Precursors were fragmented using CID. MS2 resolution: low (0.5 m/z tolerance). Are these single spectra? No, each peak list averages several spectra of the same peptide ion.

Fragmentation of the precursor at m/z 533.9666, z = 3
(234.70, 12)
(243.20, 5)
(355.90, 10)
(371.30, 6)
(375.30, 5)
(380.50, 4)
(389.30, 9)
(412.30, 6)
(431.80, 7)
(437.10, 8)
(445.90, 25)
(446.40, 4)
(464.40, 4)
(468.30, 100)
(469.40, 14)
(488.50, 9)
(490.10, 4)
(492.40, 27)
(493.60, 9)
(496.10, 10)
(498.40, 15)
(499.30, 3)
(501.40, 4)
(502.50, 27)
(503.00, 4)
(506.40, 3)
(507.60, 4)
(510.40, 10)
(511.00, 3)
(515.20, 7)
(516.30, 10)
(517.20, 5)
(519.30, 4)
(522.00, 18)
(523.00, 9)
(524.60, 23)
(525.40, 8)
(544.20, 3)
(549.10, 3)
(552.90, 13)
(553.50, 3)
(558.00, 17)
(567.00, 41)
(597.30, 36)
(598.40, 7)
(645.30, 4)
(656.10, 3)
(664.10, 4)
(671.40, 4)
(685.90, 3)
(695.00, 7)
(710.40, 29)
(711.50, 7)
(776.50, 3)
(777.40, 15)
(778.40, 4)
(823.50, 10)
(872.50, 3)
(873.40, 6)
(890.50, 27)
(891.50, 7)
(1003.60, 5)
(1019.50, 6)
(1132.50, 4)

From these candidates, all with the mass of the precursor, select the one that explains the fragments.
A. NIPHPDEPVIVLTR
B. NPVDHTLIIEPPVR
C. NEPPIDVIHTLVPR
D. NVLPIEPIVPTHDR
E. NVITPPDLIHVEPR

NPVDHTLIIEPPVR, candidate B. b and y ion matches: 2 for A, 20 for B, 2 for C, 1 for D and 4 for E.

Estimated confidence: 0.99
Peak assignments: {"y4": 468.30, "b10(2+)": 567.00, "y5": 597.30, "y6": 710.40, "b9(2+)": 502.50, "b8": 890.50, "b8(2+)": 445.90, "b10-H2O(2+)": 558.00, "b7": 777.40, "y4+i": 469.40, "y4(2+)": 234.70, "y6(2+)": 355.90, "y7": 823.50, "y13(3+)": 496.10, "y9-H2O(2+)": 510.40, "b7(2+)": 389.30, "b8+i": 891.50, "y5+i": 598.40, "y12(2+)": 695.00, "y6+i": 711.50, "y3": 371.30, "b8-NH3": 873.40, "y7(2+)": 412.30, "b9": 1003.60, "y11(2+)": 645.30, "b12(2+)": 664.10, "b10": 1132.50, "b7+i": 778.40, "y9(2+)": 519.30, "b8-H2O": 872.50, "y12-H2O(2+)": 685.90}